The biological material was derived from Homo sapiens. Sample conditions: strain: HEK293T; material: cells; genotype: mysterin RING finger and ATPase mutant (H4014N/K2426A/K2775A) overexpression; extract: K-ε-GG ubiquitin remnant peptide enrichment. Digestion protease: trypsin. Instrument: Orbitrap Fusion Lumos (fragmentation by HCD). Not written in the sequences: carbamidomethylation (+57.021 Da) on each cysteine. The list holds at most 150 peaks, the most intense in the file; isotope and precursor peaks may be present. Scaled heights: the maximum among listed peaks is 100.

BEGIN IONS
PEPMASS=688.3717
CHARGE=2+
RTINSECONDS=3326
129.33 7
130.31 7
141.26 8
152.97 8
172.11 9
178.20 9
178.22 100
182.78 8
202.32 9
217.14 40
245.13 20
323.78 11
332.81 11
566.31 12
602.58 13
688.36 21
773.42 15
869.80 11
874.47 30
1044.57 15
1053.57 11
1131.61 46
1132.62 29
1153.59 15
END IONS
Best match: MLSGLTK[GG]DLQR
Confidence: 90%
Molecular formula: C57H102N18O19S
Mass error: -0.1 ppm
Explained intensity: 38%
Bonds covered: 4 of 10
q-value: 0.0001
Neutral mass: 1374.729 Da
Residues whose order the peaks leave open: M1-L2, G4-L5, K7-R11
Ion assignments:
| m/z | ion |
|---|---|
| 217.14 | a2 |
| 245.13 | b2 |
| 566.31 | y9^2 |
| 773.42 | y5 |
| 874.47 | y6 |
| 1044.57 | y8 |
| 1131.61 | y9 |